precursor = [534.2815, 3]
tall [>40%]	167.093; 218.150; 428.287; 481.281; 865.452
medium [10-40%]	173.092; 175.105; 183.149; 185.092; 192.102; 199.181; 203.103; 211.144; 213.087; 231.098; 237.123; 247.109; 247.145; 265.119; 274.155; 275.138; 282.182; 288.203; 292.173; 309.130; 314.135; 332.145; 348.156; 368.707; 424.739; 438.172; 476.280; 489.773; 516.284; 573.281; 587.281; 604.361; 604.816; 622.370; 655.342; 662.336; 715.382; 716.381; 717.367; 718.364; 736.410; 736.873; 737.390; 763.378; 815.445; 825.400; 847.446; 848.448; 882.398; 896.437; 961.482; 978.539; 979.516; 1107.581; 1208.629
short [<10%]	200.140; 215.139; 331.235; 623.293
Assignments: {"200.140": "y2-H2O", "218.150": "y2", "274.155": "b2-H2O", "275.138": "b2-NH3", "282.182": "internal-PLA", "314.135": "internal-TTE-H2O", "331.235": "y3", "332.145": "internal-TTE", "368.707": "y6^2", "428.287": "y4", "438.172": "internal-ENH(+57.02)", "489.773": "y8^2", "587.281": "b9^2", "604.816": "y10^2", "622.370": "y5", "655.342": "y11^2", "736.410": "y6", "736.873": "y12^2", "847.446": "y7-H2O", "865.452": "y7", "978.539": "y8", "1107.581": "y9", "1208.629": "y10"}
Rank 1: KYTTELENH(+57.02)PLAK (strong)
Elemental formula: C71H113N19O23 | Calculated monoisotopic mass: 1599.8257 Da | Backbone bonds with an ion: 11 of 12 | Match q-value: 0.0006 | Observed mass: 1599.823 Da | Order not fixed by the main ion series: A12-K13

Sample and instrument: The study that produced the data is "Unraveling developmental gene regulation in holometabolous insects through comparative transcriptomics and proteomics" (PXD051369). Sample from Bombyx mori. Sample conditions: material: whole animal; time: egg, freshly laid (white); stage: egg. Cleavage enzyme: trypsin. Run on Orbitrap Exploris 480, fragmented with HCD.